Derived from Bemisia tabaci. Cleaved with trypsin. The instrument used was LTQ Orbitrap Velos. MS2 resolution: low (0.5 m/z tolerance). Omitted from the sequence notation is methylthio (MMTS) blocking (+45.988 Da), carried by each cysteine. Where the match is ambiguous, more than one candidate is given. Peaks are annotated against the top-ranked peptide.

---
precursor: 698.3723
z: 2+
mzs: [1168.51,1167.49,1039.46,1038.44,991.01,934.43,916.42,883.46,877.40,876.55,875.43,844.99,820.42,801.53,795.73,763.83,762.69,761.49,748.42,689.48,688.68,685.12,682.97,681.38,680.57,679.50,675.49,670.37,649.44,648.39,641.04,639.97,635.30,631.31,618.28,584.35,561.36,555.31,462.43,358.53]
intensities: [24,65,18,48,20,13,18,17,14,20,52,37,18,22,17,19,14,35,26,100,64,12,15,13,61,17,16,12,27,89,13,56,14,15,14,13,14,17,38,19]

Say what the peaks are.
{"462.43": "y4", "561.36": "y5", "584.35": "y10++", "618.28": "b5-NH3", "631.31": "y6-NH3", "635.30": "b5", "648.39": "y6", "649.44": "y6 13C", "689.48": "precursor-H2O++", "748.42": "b6", "761.49": "y7", "875.43": "y8", "876.55": "y8 13C", "916.42": "b8-H2O", "934.43": "b8", "1038.44": "y9", "1039.46": "y9 13C", "1167.49": "y10", "1168.51": "y10 13C"}

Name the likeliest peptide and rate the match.
VEEYNLSVTLTK (0.99)

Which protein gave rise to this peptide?
Uncharacterized protein (BEMITA_LOCUS10846, A0A9P0AKB1), residues 637 to 648.